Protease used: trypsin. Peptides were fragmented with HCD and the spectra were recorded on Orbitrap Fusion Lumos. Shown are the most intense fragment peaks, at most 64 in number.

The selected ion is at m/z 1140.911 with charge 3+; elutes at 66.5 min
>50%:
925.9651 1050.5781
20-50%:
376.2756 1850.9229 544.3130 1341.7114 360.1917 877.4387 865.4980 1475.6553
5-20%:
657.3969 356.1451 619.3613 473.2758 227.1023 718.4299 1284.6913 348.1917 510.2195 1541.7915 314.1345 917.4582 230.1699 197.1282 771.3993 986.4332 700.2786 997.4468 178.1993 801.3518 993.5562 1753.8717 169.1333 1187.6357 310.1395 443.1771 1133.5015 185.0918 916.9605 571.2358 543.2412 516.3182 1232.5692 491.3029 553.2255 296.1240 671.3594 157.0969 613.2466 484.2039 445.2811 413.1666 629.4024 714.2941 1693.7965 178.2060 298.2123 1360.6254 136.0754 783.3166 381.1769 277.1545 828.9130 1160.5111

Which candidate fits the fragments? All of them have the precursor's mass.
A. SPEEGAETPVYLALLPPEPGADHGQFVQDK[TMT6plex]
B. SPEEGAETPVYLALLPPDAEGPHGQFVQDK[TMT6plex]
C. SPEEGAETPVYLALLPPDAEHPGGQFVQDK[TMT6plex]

Result: B, SPEEGAETPVYLALLPPDAEGPHGQFVQDK[TMT6plex]. Ion types: b and y; matched: 20 for A, 25 for B and 23 for C.

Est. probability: 0.99
Annotated peaks:
  136.0754 imm. Y
  157.0969 a2
  169.1333 internal PV-28
  185.0918 b2
  197.1282 internal PV
  227.1023 internal PE
  230.1699 tag ion
  277.1545 internal YL
  296.1240 b3-18
  298.2123 internal LAL
  310.1395 internal PPD
  314.1345 b3
  348.1917 internal YLA
  356.1451 internal PEE
  360.1917 internal PVY
  376.2756 y1
  381.1769 internal PPDA
  413.1666 internal PEEG
  443.1771 b4
  473.2758 internal PVYL
  484.2039 internal PEEGA
  491.3029 y2
  510.2195 internal PPDAE
  543.2412 a6
  544.3130 internal PVYLA
  553.2255 b6-18
  571.2358 b6
  613.2466 internal PEEGAE
  619.3613 y3
  657.3969 internal PVYLAL
  671.3594 y10^2+
  700.2786 b7
  718.4299 y4
  771.3993 y12^2+
  783.3166 b8-18
  828.9130 y13^2+
  865.4980 y5
  877.4387 y14^2+
  916.9605 y15-18^2+
  917.4582 y15-17^2+
  925.9651 y15^2+
  993.5562 y6
  997.4468 b10
  1050.5781 y7
  1160.5111 b11
  1187.6357 y8
  1284.6913 y9
  1341.7114 y10
  1541.7915 y12
  1753.8717 y14
  1850.9229 y15